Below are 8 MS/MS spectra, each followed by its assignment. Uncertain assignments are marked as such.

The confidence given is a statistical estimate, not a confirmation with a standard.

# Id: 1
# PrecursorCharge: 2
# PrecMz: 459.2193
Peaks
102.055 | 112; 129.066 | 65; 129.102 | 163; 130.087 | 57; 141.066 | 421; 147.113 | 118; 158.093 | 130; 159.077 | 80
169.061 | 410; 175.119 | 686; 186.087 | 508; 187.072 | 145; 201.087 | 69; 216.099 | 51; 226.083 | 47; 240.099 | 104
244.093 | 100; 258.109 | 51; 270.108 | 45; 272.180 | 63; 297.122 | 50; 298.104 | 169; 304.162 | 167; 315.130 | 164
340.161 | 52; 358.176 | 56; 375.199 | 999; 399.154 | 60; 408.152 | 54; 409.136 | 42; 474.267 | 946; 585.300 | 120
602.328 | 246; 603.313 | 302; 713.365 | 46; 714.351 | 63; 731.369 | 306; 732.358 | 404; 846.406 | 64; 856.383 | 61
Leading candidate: ANEQ(+0.98)VAER - 90% / AN(+0.98)EQVAER - 5%
The fragments leave the site open.
Assignments (top candidate): y1 +R at 175.12; y2 +E at 304.16; y3 +A at 375.20; y4 +V at 474.27; y5 +Q(+0.98) at 603.31; y6 +E at 732.36; b2 +AN at 186.09; b3 +E at 315.13; y3-17 at 358.18; y5-18 at 585.30; b2-17 at 169.06; b3-18 at 297.12; b3-17 at 298.10; a2 at 158.09; int. AE at 201.09; int. NE-28 at 216.10; int. NE-18 at 226.08; int. NE at 244.09; imm(E) at 102.06

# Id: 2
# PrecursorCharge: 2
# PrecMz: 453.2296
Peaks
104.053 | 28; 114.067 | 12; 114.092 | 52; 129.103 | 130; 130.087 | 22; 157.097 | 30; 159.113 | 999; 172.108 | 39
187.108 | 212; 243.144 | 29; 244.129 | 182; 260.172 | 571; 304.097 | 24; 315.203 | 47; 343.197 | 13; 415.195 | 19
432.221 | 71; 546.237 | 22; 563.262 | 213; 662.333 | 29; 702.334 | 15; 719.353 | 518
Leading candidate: SVGVMGDAR(+14.02) - 90%
Assignments: y2 +AR(+14.02) at 260.17; y4 +GD at 432.22; y5 +M at 563.26; y6 +V at 662.33; y7 +G at 719.35; b2 +SV at 187.11; b3 +G at 244.13; b4 +V at 343.20; y1-17 at 172.11; y2-17 at 243.14; y4-17 at 415.20; y5-17 at 546.24; a2 at 159.11; a4 at 315.20; int. VG-28 at 129.10; int. VG at 157.10; int. MGD at 304.10; imm(M) at 104.05

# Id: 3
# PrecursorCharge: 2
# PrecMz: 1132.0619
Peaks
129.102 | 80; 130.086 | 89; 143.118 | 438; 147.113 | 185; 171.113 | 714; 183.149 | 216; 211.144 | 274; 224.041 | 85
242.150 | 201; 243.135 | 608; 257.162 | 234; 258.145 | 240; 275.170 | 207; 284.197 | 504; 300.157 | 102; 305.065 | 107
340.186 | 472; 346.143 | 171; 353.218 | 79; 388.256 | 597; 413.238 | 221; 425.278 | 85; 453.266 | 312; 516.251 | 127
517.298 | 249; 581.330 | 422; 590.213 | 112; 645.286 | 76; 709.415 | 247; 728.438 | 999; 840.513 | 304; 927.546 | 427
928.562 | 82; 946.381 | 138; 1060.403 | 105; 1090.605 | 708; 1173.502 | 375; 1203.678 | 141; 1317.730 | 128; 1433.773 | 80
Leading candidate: AVIECEDADNLYSIPLELQK - 90%
Assignments: y1 +K at 147.11; y2 +Q at 275.17; y3 +L at 388.26; y4 +E at 517.30; y7 +IPL at 840.51; y8 +S at 927.55; y9 +Y at 1090.61; y10 +L at 1203.68; y11 +N at 1317.73; b2 +AV at 171.11; b3 +I at 284.20; b4 +E at 413.24; b5 +C at 516.25; b6 +E at 645.29; b9 +DAD at 946.38; b11 +NL at 1173.50; y1-18 at 129.10; y1-17 at 130.09; y2-18 at 257.16; y2-17 at 258.15; y6-18 at 709.42; a2 at 143.12; int. IP-28 at 183.15; int. IP at 211.14; int. LQ at 242.15; int. IE at 243.14; int. PLE at 340.19; int. IEC at 346.14; int. IPLE at 453.27; int. PLELQ at 581.33

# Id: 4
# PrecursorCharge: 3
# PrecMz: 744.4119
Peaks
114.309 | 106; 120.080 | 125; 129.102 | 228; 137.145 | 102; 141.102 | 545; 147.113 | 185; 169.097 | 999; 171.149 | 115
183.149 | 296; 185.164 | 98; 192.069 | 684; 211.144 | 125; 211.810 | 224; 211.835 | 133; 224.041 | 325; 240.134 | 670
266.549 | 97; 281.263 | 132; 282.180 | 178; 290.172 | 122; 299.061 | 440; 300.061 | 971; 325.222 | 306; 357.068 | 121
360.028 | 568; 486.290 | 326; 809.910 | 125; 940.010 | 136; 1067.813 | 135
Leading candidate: APAIFVVQNNRYAISTPVE(+14.02)K - 40%
Assignments: y1 +K at 147.11; y2 +E(+14.02) at 290.17; y4 +PV at 486.29; y16^2+ at 940.01; b2 +AP at 169.10; b3 +A at 240.13; y1-18 at 129.10; a2 at 141.10; int. PAI at 282.18; imm(F) at 120.08

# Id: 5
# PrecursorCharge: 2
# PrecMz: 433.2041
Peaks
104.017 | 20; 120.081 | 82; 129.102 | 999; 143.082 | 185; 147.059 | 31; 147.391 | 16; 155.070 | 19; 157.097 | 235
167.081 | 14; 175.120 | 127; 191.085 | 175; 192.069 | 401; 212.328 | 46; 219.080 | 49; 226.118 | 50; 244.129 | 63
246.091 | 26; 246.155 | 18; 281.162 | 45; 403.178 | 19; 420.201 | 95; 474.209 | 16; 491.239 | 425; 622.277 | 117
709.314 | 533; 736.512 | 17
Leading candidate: GVSMAC[+71.0371]AR - 90%
Assignments: y1 +R at 175.12; y2 +A at 246.16; y3 +C[+71.0371] at 420.20; y4 +A at 491.24; y5 +M at 622.28; y6 +S at 709.31; b2 +GV at 157.10; b3 +S at 244.13; y3-17 at 403.18; y4-17 at 474.21; b3-18 at 226.12; a2 at 129.10; int. SM-28 at 191.09; int. SM at 219.08; int. AC[+71.0371] at 246.09

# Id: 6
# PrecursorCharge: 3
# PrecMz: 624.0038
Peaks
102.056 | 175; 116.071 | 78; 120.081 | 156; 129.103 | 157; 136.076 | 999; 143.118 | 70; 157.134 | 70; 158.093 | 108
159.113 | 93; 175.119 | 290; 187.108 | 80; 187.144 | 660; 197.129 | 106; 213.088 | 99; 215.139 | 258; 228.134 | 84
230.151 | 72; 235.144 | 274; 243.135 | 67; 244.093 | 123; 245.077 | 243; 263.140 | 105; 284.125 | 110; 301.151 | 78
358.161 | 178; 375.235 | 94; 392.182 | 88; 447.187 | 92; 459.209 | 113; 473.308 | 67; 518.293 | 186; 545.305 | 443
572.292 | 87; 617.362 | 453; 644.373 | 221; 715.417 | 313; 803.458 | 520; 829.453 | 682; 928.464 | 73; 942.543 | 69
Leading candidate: TLDEIINELNAVNLE(+14.02)R - 90%
Assignments: y1 +R at 175.12; y4 +NLE(+14.02) at 545.31; y5 +V at 644.37; y6 +A at 715.42; y7 +N at 829.45; y8 +L at 942.54; b2 +TL at 215.14; b4 +DE at 459.21; b5 +I at 572.29; b8 +INE at 928.46; y1-17 at 158.09; y2-17 at 301.15; b2-18 at 197.13; a2 at 187.14; int. IN at 228.13; int. EI at 243.14; int. NE at 244.09; int. DE at 245.08; int. LDE at 358.16; imm(E) at 102.06

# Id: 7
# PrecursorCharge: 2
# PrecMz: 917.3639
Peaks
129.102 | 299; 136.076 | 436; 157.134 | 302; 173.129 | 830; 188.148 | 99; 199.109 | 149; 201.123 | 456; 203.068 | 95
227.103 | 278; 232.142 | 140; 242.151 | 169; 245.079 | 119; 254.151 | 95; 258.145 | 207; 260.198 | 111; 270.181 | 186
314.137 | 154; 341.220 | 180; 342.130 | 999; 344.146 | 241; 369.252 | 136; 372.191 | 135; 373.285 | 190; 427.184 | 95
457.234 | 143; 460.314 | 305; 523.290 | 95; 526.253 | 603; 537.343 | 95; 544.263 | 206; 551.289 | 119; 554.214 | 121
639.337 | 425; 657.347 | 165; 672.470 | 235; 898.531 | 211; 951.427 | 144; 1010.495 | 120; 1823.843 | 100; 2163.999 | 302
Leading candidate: none found

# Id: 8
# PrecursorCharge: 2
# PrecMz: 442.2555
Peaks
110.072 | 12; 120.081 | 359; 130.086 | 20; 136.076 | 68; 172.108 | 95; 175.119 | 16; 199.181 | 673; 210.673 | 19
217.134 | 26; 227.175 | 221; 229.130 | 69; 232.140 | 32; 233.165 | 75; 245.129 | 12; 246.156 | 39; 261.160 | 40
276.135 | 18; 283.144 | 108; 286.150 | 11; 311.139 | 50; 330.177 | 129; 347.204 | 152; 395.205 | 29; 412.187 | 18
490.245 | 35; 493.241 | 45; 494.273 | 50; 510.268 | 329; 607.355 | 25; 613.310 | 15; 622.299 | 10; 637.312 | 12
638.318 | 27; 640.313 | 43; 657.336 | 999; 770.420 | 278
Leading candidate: ILFYTGR(+14.02) - 85%
Assignments: y2 +GR(+14.02) at 246.16; y3 +T at 347.20; y4 +Y at 510.27; y5 +F at 657.34; y6 +L at 770.42; b2 +IL at 227.18; y1-17 at 172.11; y2-17 at 229.13; y3-17 at 330.18; y4-17 at 493.24; y5-17 at 640.31; a2 at 199.18; int. LF-28 at 233.17; int. LF at 261.16; int. FY-28 at 283.14; int. FY at 311.14; int. FYT at 412.19; imm(F) at 120.08; imm(Y) at 136.08

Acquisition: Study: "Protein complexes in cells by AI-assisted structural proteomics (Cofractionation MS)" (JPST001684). Species sampled: Bacillus subtilis subsp. subtilis str. 168. The digestion used trypsin. Recorded on Q Exactive.